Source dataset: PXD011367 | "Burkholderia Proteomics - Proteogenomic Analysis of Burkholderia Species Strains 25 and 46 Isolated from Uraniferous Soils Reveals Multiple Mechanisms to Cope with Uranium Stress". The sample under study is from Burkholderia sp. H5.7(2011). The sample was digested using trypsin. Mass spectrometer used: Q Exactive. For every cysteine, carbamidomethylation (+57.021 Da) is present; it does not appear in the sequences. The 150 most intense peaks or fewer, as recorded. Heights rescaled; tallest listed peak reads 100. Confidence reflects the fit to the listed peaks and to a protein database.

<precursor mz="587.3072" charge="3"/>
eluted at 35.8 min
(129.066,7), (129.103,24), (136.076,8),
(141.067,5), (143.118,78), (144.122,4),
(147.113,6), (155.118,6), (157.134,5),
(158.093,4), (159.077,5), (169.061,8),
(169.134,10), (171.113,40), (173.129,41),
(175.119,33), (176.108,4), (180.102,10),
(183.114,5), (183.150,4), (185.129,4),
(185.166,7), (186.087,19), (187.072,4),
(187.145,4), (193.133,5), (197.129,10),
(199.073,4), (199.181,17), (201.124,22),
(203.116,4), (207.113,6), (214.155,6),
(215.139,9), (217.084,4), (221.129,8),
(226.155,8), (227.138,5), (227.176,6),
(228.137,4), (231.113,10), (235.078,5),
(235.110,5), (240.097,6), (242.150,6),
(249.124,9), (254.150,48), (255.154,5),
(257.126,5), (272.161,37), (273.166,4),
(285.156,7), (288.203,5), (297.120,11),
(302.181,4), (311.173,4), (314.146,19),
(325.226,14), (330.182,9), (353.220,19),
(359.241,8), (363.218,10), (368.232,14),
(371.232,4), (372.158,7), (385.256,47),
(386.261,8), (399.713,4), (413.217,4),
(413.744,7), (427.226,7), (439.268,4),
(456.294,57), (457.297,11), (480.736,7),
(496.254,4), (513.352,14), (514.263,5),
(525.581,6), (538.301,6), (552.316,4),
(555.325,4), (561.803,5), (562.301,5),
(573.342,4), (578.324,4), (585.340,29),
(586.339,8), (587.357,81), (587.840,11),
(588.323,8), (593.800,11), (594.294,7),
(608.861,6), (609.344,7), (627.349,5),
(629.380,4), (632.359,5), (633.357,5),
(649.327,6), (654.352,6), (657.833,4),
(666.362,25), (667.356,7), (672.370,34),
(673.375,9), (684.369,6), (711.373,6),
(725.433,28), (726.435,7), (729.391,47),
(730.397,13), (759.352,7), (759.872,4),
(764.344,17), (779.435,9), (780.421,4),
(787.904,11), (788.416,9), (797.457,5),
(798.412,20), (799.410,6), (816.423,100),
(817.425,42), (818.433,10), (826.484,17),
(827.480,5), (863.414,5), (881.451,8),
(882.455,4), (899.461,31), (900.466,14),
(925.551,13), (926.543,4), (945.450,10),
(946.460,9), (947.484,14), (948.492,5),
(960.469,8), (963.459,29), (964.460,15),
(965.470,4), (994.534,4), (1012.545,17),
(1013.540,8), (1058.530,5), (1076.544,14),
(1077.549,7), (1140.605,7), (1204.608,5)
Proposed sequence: GLTVGQQLM(ox)SGSEAPIR
Certainty: 0.99
Calculated monoisotopic mass: 1758.8934 Da | Precursor mass error: +3.6 ppm | Backbone bonds with an ion: 14 of 16 | Residues whose order the peaks leave open: G1-L2, G5-Q6
Peak labels: a2 143.118 | a2+i 144.122 | y1-NH3 158.093 | b2 171.113 | internal-TV-CO 173.129 | y1 175.119 | internal-TV-H2O 183.114 | internal-GQ 186.087 | internal-LT-CO 187.145 | y3²⁺ 193.133 | internal-LT-H2O 197.129 | internal-SE-H2O 199.073 | internal-TV 201.124 | internal-QL-CO 214.155 | internal-LT 215.139 | internal-SE 217.084 | internal-M(ox)S 235.078 | internal-QL 242.150 | b3-H2O 254.150 | b3-H2O+i 255.154 | internal-QQ 257.126 | b3 272.161 | b3+i 273.166 | internal-VGQ 285.156 | y2 288.203 | internal-GQQ 314.146 | b4-H2O 353.220 | y3-NH3 368.232 | b4 371.232 | y3 385.256 | y3+i 386.261 | y8-H2O²⁺ 399.713 | internal-VGQQ 413.217 | y4-NH3 439.268 | y4 456.294 | y4+i 457.297 | b6-H2O 538.301 | y5 585.340 | y5+i 586.339 | y11-H2O²⁺ 593.800 | y11-NH3²⁺ 594.294 | y12-H2O²⁺ 657.833 | b7-H2O 666.362 | y6 672.370 | y6+i 673.375 | b7 684.369 | y7-H2O 711.373 | y7 729.391 | y7+i 730.397 | b8-H2O 779.435 | b8-NH3 780.421 | b8 797.457 | y8-H2O 798.412 | y8-H2O+i 799.410 | y8 816.423 | y8+i 817.425 | y8+2i 818.433 | y9-CH4SO 899.461 | y9-CH4SO+i 900.466 | y9-H2O 945.450 | y9-H2O+i 946.460 | y9 963.459 | y9+i 964.460 | y9+2i 965.470 | y10-CH4SO 1012.545 | y10-CH4SO+i 1013.540 | y10-H2O 1058.530 | y10 1076.544 | y10+i 1077.549 | y11-CH4SO 1140.605 | y11 1204.608